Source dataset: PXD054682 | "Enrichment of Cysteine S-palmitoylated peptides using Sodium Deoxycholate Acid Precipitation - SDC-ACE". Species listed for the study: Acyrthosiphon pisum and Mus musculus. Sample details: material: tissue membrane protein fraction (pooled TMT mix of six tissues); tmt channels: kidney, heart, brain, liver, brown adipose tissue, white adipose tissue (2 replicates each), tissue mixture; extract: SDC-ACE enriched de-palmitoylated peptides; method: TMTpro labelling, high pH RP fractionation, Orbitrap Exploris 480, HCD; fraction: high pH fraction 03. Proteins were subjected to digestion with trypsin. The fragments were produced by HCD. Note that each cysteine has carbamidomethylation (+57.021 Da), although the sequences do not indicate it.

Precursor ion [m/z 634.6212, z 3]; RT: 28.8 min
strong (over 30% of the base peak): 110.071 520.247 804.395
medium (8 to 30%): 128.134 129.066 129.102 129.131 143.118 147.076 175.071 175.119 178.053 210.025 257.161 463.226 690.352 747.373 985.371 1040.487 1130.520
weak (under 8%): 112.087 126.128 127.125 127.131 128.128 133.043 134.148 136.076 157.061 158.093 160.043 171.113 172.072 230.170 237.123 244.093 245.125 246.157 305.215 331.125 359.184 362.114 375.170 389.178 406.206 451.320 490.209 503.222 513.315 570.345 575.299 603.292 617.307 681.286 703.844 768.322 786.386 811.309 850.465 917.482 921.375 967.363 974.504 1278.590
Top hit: SSSSM(+15.99)KGSCGIGGGIGGGSSR (0.99)
PTMs: oxidation on M5; Theoretical neutral mass: 1900.8367 Da; Precursor error: +2.7 ppm; Intensity explained: 63%; Bonds covered: 14 of 20; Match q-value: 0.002; Neutral mass: 1900.842 Da; Peptide ends: one end was not made by the enzyme; Stretches of unproven order: S3-M5, G14-I15, G18-S20
Identified fragments:
- 175.119: y1
- 406.206: y4
- 463.226: y5
- 520.247: y6
- 690.352: y8
- 747.373: y9
- 804.395: y10
- 917.482: y11
- 974.504: y12
- 1278.590: y15
- 703.844: y16++
- 175.071: b2
- 681.286: b7
- 768.322: b8
- 985.371: b10
- 158.093: y1-NH3
- 245.125: y2-NH3
- 389.178: y4-NH3
- 503.222: y6-NH3
- 786.386: y10-H2O
- 157.061: b2-H2O
- 244.093: b3-H2O
- 331.125: b4-H2O
- 921.375: b10-CH4SO
- 967.363: b10-H2O
- 147.076: a2
- 143.118: internal-GI-CO
- 171.113: internal-GI
- 172.072: internal-GGG
- 362.114: internal-GSCG
- 112.087: R-NH3 immonium
- 133.043: C(cam) immonium